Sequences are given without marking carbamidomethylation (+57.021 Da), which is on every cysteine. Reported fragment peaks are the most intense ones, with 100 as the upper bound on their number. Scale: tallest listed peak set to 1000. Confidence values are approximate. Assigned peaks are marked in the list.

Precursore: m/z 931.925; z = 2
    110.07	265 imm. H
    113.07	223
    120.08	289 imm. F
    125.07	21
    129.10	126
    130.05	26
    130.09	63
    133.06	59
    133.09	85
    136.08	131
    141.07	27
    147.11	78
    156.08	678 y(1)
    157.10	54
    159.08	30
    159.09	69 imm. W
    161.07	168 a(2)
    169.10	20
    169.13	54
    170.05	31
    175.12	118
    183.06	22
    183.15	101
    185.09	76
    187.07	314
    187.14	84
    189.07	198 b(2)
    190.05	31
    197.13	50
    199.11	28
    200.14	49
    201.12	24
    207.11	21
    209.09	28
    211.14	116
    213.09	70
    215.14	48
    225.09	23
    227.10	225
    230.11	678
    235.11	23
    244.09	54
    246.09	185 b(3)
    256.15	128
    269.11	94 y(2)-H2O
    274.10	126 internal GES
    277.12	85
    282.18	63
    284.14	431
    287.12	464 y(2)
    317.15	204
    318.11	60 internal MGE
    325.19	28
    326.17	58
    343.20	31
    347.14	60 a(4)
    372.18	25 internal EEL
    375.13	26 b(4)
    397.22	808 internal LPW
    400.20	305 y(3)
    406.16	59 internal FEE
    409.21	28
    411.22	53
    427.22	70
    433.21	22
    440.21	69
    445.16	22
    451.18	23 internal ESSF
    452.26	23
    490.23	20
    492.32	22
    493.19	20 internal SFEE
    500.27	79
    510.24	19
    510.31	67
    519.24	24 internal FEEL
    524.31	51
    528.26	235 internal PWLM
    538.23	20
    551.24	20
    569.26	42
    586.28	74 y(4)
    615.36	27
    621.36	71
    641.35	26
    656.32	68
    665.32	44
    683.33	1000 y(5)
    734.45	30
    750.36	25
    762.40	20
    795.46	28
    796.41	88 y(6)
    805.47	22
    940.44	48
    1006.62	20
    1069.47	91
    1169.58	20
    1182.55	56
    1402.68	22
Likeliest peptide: GMGESSFEELLPWLMH 99%
PTMs: none; Intensity explained: 49%; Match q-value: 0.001; Peptide ends: one end was not made by the enzyme; Residues whose order the peaks leave open: G1-M2, S5-L10

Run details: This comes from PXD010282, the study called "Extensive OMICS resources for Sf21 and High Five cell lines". Organisms in this study: Spodoptera frugiperda and Trichoplusia ni. Conditions of this sample: strain: Sf21; material: cells; extract: tryptic peptides, high pH reversed-phase prefractionated; method: MaxQuant Andromeda peak list, HCD FTMS. Digestion enzyme: trypsin. Peaks come from MaxQuant's processed lists, in which most multiply charged fragments are given as 1+.